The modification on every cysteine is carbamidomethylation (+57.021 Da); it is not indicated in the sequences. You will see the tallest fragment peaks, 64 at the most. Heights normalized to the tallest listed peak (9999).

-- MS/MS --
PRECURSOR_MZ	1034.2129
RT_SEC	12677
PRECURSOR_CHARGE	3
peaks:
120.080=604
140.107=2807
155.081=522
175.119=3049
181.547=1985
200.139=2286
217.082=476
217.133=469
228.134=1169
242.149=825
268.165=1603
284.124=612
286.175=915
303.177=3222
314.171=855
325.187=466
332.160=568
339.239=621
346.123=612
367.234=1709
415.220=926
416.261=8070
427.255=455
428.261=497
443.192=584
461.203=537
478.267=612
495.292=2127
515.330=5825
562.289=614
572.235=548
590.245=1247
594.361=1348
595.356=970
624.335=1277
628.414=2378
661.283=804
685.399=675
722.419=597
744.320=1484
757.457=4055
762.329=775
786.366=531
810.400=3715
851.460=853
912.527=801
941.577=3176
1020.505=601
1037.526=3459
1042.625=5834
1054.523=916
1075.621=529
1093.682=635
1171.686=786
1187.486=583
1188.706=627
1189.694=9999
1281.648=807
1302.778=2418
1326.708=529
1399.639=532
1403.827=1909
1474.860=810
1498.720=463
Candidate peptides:
1. NLPGLVQEGEPFSEEATLFTK[+56.0262]ELVLQR 0.90
Modified residues: propionylation on K21
Calculated mass: 3099.6128 Da
Precursor error: +1.3 ppm
Share of listed intensity explained: 80%
Bonds covered: 20 of 26
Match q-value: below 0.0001
Protein match: Staphylococcal nuclease domain-containing protein 1 (SND1, Q7KZF4)
Protein positions: 566-592
Protein's organism: Homo sapiens
Fragment assignments: 175.119 is y1 +R, 303.177 is y2 +Q, 416.261 is y3 +L, 515.330 is y4 +V, 628.414 is y5 +L, 757.457 is y6 +E, 941.577 is y7 +K[+56.0262], 1042.625 is y8 +T, 1189.694 is y9 +F, 595.356 is y9++, 1302.778 is y10 +L, 1403.827 is y11 +T, 1474.860 is y12 +A, 228.134 is b2 +NL, 325.187 is b3 +P, 495.292 is b5 +GL, 594.361 is b6 +V, 722.419 is b7 +Q, 851.460 is b8 +E, 1037.526 is b10 +GE, 1281.648 is b12 +PF, 1171.686 is y9-H2O, 478.267 is b5-NH3, 1020.505 is b10-NH3, 200.139 is a2, 155.081 is int. PG, 217.082 is int. SE, 242.149 is int. LQ, 268.165 is int. LPG, 284.124 is int. GEP, 286.175 is int. TK[+56.0262], 314.171 is int. K[+56.0262]E, 332.160 is int. PFS, 346.123 is int. SEE, 367.234 is int. PGLV, 415.220 is int. TK[+56.0262]E, 427.255 is int. K[+56.0262]EL, 461.203 is int. EPFS, 562.289 is int. FTK[+56.0262]E, 590.245 is int. PFSEE, 624.335 is int. PGLVQE, 661.283 is int. PFSEEA, 120.080 is imm. F

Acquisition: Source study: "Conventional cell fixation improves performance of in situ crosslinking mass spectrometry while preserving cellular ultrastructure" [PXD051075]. Species listed for the study: Escherichia coli and Homo sapiens. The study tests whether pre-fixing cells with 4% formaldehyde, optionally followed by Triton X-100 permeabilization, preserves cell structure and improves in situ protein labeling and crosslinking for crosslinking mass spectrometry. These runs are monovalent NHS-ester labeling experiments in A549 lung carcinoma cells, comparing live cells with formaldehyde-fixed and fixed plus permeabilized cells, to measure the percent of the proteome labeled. Sample details: strain: A549; material: cells; treatment: no fixation; dose: 1 mM labeling reagent; time: 30 min labeling; medium: Ham's F-12K with 10% FBS. Cleaved with trypsin. Recorded with HCD fragmentation (instrument: Orbitrap Eclipse).